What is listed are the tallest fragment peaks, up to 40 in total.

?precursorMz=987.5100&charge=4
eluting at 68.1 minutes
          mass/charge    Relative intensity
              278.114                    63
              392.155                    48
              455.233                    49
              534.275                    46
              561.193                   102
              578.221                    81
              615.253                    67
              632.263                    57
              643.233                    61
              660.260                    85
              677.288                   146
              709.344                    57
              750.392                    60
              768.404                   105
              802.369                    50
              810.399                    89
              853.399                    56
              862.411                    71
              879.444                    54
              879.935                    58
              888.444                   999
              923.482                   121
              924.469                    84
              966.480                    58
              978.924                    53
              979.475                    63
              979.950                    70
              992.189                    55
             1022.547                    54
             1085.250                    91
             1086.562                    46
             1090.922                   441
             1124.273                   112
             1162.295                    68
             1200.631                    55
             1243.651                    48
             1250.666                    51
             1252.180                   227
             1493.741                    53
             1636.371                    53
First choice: ADYNNVPTVVFSHPPIGTIGLTEEQAIKEHGEDKIK (0.60)
Ions assigned: 392.155: YNN internal; 561.193: b5-NH3; 578.221: b5; 660.260: b6-NH3; 677.288: b6; 1090.922: y30+++; 1243.651: y23-NH3++; 1250.666: y11-NH3; 1252.180: y23++

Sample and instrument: The biological source of the sample is Ectocarpus siliculosus. The sample: strain: Ec32; material: histones from isolated nuclei; extract: acid-extracted histones, SDS-PAGE gel band, protease digest. Digestion: trypsin. Fragmentation: HCD; instrument: Q Exactive HF-X.